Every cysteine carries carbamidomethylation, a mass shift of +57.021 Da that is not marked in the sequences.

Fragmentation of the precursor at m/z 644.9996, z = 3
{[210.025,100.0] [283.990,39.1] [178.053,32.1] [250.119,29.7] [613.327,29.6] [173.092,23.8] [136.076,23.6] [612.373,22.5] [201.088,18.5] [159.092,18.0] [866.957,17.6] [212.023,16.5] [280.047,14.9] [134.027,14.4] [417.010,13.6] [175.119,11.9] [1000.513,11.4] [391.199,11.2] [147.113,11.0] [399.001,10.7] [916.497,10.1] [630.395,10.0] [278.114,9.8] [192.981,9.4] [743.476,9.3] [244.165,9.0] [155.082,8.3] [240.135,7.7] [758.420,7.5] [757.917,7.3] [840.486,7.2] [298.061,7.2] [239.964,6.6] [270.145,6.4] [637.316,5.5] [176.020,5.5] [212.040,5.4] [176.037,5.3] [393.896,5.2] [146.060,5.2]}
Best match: AESMVDKNEWINKLQK
Confidence in the match: 90%
Formula: C84H137N23O27S
Calculated monoisotopic mass: 1931.9775 Da
Precursor mass error: -0.3 ppm
Explained intensity: 20%
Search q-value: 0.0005
Annotated peaks: 147.11 is y1, 630.40 is y5, 743.48 is y6, 757.92 is y12^2, 866.96 is y14^2, 201.09 is b2, 173.09 is a2, 159.09 is immonium W, 758.42 is y12^2 isotope

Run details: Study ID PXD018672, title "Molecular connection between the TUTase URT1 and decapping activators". Derived from Arabidopsis thaliana. Digestion was done with trypsin.